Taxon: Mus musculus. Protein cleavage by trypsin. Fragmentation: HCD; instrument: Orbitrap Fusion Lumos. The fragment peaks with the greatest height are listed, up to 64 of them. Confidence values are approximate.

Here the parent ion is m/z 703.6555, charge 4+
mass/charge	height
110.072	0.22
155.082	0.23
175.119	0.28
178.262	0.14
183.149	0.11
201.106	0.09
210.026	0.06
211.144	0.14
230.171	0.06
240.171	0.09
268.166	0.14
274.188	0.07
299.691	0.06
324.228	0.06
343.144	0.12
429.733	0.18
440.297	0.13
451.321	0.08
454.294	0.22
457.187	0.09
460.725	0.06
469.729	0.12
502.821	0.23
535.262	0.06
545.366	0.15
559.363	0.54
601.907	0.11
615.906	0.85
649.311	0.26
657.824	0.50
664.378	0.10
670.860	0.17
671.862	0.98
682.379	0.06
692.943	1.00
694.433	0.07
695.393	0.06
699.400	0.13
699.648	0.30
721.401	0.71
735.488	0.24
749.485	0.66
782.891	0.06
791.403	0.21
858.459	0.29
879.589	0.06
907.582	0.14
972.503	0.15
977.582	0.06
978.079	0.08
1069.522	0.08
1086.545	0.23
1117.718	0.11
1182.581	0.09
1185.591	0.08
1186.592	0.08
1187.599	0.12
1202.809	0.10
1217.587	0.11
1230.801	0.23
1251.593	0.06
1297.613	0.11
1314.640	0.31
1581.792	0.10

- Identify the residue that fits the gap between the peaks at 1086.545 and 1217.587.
  The residue matching the gap of 131.042 is methionine (M), residue mass 131.040.

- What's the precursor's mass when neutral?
  Computed: 2810.593 Da. Method: (m/z − 1.00728) × 4.

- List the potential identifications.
  (+304.21)-HRIPVPILPGLPMNNHGNYIVR (prob. 99%)

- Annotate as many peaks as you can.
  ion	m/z
b10++	692.94
b8++	615.91
y6	721.40
b11++	749.49
b7++	559.36
y11++	657.82
y11	1314.64
prec-NH3++++ isotope	699.65
y7	858.46
y1	175.12
y11-NH3++	649.31
y9	1086.55
int. PG	155.08
b8	1230.80
b6++	502.82
H immonium	110.07
b5++	454.29
y14++	791.40
y7++	429.73
y8	972.50
b5	907.58
int. IP	211.14
int. LPG	268.17
prec-NH3++++	699.40
int. PMN	343.14
b7	1117.72
y10	1217.59
y11-NH3	1297.61
int. IP-CO	183.15
y14	1581.79
y5	664.38
a8	1202.81
int. PMNN	457.19
b15++ isotope	978.08
y9-NH3	1069.52
y2	274.19
b3-NH3	694.43
b2++	299.69
y14-NH3++	782.89
a5	879.59
y9-NH3++	535.26
b15++	977.58
int. PIL	324.23

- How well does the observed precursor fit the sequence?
  The deviation from the calculated m/z of 703.6526 is +4.1 ppm.

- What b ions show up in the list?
  b2, b5, b6, b7, b8, b10, b11 and b15.

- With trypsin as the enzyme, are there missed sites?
  1 left uncut: after R2.